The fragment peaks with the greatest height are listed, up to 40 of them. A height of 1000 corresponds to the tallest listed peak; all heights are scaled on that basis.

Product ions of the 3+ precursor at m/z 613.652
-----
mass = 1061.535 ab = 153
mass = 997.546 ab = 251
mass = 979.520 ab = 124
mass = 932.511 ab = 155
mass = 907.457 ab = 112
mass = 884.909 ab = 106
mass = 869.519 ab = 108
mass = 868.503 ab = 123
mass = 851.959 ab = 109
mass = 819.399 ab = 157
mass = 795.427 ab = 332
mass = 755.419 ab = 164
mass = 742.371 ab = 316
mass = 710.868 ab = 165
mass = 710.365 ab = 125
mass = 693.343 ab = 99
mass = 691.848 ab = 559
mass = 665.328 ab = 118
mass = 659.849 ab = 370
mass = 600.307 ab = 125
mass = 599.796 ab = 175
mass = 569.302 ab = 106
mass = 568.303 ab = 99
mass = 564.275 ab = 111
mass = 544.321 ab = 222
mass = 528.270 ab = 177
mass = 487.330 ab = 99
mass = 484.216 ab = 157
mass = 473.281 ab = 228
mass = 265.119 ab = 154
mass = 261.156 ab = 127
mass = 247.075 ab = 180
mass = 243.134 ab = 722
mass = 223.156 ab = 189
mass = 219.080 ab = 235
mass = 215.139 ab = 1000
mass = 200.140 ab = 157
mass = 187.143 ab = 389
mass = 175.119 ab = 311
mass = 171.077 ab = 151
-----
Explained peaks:
  175.119 y(1) +R
  473.281 y(5)
  544.321 y(6) +A
  819.399 y(8) +M(+15.99)Q
  932.511 y(9) +L
  1061.535 y(10) +E
  599.796 y(11)++ +H
  691.848 y(13)++ +PS
  742.371 y(14)++ +T
  243.134 b(2) +IE
  907.457 b(8)
  755.419 y(8)-CH4SO
  868.503 y(9)-CH4SO
  997.546 y(10)-CH4SO
  659.849 y(13)-CH4SO++
  215.139 a(2)
  564.275 internal PSHEL
Assignment: IEITPSHELM(+15.99)QAGGALR, probability 99%
Modifications: oxidation on M10
Monoisotopic mass: 1837.9356 Da
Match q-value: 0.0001
Order not shown by the fragments: I1-E2, P5-S6, M10-Q11, G13-L16

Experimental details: Species: Mus musculus. Protein digestion was performed with trypsin. Spectra were acquired by HCD fragmentation; the instrument was Orbitrap Exploris 480.